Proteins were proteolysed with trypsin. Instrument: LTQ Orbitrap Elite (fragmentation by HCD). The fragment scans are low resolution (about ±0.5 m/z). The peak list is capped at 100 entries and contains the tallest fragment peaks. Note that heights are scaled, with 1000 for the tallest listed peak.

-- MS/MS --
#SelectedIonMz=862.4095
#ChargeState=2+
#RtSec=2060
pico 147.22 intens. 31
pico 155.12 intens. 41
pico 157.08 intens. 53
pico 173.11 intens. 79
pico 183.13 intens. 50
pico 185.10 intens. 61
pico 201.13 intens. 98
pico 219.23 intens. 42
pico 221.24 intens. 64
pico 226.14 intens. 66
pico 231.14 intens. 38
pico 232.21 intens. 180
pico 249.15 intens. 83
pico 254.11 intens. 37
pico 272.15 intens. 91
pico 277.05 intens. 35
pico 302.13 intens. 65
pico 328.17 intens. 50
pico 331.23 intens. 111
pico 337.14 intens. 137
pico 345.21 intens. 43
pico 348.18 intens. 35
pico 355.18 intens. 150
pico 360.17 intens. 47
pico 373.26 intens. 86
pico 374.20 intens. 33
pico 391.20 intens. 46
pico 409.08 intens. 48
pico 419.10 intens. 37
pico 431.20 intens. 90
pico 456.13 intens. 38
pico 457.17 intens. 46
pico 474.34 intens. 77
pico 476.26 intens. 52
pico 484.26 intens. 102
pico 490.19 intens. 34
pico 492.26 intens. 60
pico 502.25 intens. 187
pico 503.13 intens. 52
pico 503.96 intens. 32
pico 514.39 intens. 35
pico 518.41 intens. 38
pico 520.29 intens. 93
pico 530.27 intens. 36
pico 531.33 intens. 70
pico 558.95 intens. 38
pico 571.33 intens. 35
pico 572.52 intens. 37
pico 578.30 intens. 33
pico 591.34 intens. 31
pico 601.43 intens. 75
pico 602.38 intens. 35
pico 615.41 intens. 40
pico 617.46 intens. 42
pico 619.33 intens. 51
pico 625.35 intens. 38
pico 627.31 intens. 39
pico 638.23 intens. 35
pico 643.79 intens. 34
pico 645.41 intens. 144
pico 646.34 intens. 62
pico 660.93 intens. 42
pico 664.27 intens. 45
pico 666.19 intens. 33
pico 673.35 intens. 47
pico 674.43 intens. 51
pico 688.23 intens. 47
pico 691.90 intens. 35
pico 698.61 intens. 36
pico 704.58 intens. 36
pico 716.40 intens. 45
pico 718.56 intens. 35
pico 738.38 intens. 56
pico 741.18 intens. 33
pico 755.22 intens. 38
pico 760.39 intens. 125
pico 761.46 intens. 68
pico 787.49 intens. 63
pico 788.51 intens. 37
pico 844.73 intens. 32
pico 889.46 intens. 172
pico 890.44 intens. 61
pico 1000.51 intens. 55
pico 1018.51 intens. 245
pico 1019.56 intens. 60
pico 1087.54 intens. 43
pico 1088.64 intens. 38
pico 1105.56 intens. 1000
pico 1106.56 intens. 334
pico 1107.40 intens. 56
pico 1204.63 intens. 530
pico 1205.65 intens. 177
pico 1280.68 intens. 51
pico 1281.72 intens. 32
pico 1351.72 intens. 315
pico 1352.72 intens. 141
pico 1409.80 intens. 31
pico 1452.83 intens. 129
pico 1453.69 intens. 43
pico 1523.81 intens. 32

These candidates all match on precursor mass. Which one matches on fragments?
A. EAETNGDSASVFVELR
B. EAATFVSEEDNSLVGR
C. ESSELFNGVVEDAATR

Choice B (EAATFVSEEDNSLVGR).

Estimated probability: 0.99
Interpreted peaks: 173.11 -> a2; 183.13 -> b2-H2O; 201.13 -> b2; 232.21 -> y2; 254.11 -> b3-H2O; 272.15 -> b3; 331.23 -> y3; 345.21 -> a4; 355.18 -> b4-H2O; 373.26 -> b4; 492.26 -> a5; 502.25 -> b5-H2O; 503.13 -> b5-H2O isotope; 514.39 -> y5-NH3; 520.29 -> b5; 531.33 -> y5; 591.34 -> a6; 601.43 -> b6-H2O; 602.38 -> b6-H2O isotope; 619.33 -> b6; 627.31 -> y6-H2O; 645.41 -> y6; 646.34 -> y6 isotope; 760.39 -> y7; 761.46 -> y7 isotope; 889.46 -> y8; 890.44 -> y8 isotope; 1000.51 -> y9-H2O; 1018.51 -> y9; 1019.56 -> y9 isotope; 1087.54 -> y10-H2O; 1105.56 -> y10; 1106.56 -> y10 isotope; 1204.63 -> y11; 1205.65 -> y11 isotope; 1280.68 -> b12; 1281.72 -> b12 isotope; 1351.72 -> y12; 1352.72 -> y12 isotope; 1452.83 -> y13; 1453.69 -> y13 isotope; 1523.81 -> y14